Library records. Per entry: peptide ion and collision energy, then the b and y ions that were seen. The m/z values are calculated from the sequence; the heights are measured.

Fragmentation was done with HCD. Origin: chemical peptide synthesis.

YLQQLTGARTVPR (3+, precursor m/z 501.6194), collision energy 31
175.119|10 <y1>
272.172|4 <y2>
277.155|7 <b2>
378.727|6 <y7^2>
405.213|2 <b3>
429.251|11 <y8^2>
485.793|17 <y9^2>
549.823|41 <y10^2>
613.852|100 <y11^2>
646.356|1 <b5>
670.394|21 <y12^2>

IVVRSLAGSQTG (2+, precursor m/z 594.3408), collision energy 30
177.087|98 <y2>
213.160|47 <b2>
305.146|11 <y3>
370.245|4 <b7^2>
398.756|7 <b8^2>
442.272|17 <b9^2>
468.329|12 <b4>
506.301|7 <b10^2>
520.236|10 <y6>
555.361|9 <b5>
556.825|30 <b11^2>
668.445|46 <b6>
739.482|87 <b7>
796.504|65 <b8>
883.536|71 <b9>
975.522|27 <y10>
1011.595|100 <b10>

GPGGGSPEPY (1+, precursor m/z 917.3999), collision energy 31
155.081|2 <b2>
182.081|5 <y1>
212.103|2 <b3>
269.124|6 <b4>
279.134|100 <y2>
326.146|4 <b5>
408.177|3 <y3>
413.178|13 <b6>
505.229|24 <y4>
510.231|4 <b7>
592.261|5 <y5>
639.273|32 <b8>
736.326|2 <b9>
860.378|3 <y9>

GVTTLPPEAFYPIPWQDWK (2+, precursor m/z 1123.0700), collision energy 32
147.113|5 <y1>
157.097|12 <b2>
258.145|10 <b3>
333.192|19 <y2>
359.193|11 <b4>
448.219|10 <y3>
472.277|6 <b5>
569.329|3 <b6>
576.278|10 <y4>
762.357|5 <y5>
838.909|3 <y13^2>
859.410|100 <y6>
866.462|3 <b9>
887.435|91 <y14^2>
972.494|4 <y7>
1013.530|2 <b10>
1069.547|45 <y8>
1232.610|19 <y9>
1379.678|5 <y10>
1450.715|4 <y11>
1676.811|8 <y13>
1773.864|37 <y14>

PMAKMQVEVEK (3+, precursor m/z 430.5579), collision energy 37
147.113|100 <y1>
229.101|29 <b2>
276.155|43 <y2>
300.138|33 <b3>
302.171|3 <y5^2>
344.169|3 <b6^2>
375.224|39 <y3>
393.704|3 <b7^2>
428.233|4 <b4>
458.225|5 <b8^2>
495.768|17 <y8^2>
504.266|37 <y4>
531.287|5 <y9^2>
559.273|10 <b5>
603.335|27 <y5>
687.332|18 <b6>
731.393|18 <y6>
786.400|11 <b7>
862.434|49 <y7>
990.529|4 <y8>
1061.566|3 <y9>

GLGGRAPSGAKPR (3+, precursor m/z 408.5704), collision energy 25
171.113|5 <b2>
272.172|1 <y2>
498.789|3 <y10^2>
527.299|100 <y11^2>

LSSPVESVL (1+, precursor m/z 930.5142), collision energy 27
132.102|1 <y1>
201.123|2 <b2>
231.170|5 <y2>
288.155|5 <b3>
385.208|14 <b4>
447.245|15 <y4>
484.277|41 <b5>
613.319|37 <b6>
643.366|100 <y6>
700.351|29 <b7>
730.398|27 <y7>
799.420|37 <b8>
817.430|1 <y8>

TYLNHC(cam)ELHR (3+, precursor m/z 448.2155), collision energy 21
175.119|2 <y1>
265.118|14 <b2>
312.178|2 <y2>
357.671|1 <y5^2>
425.262|2 <y3>
426.201|8 <y6^2>
483.222|15 <y7^2>
539.764|100 <y8^2>
554.305|1 <y4>
621.296|17 <y9^2>
714.335|2 <y5>